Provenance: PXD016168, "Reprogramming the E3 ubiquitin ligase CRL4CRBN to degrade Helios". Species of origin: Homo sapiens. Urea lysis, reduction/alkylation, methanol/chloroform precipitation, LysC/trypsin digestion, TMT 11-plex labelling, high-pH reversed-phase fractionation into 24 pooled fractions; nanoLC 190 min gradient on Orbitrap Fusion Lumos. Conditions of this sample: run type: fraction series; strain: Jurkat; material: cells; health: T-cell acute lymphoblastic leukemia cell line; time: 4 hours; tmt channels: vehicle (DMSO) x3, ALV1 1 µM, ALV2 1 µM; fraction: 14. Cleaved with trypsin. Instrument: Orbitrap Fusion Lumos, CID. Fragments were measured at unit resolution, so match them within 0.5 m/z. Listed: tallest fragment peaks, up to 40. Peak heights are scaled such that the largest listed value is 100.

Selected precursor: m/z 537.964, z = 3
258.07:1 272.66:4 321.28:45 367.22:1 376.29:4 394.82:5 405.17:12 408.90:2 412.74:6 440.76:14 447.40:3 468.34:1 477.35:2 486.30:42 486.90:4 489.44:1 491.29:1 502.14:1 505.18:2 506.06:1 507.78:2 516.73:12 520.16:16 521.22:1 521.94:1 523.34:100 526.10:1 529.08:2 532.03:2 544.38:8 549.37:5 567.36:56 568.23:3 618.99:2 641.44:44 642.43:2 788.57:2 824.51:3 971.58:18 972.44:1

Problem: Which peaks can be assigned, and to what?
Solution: 272.66 -> y3(2+); 321.28 -> y4(2+); 376.29 -> y1; 394.82 -> y5(2+); 412.74 -> b5(2+); 447.40 -> y2; 486.30 -> b6(2+); 523.34 -> y7(2+); 544.38 -> y3; 549.37 -> b3-H2O; 567.36 -> b3; 568.23 -> b3 isotope; 641.44 -> y4; 642.43 -> y4 isotope; 824.51 -> b5; 971.58 -> b6; 972.44 -> b6 isotope

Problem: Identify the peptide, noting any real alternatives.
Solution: [+229.1629]-HTVPC[+57.0215]M[+15.9949]PPAK[+229.1629] (99%)

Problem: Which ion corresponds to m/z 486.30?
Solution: The ion b6(2+) gives the peak at m/z 486.30; it corresponds to the first 6 residues (HTVPCM), charge 2+.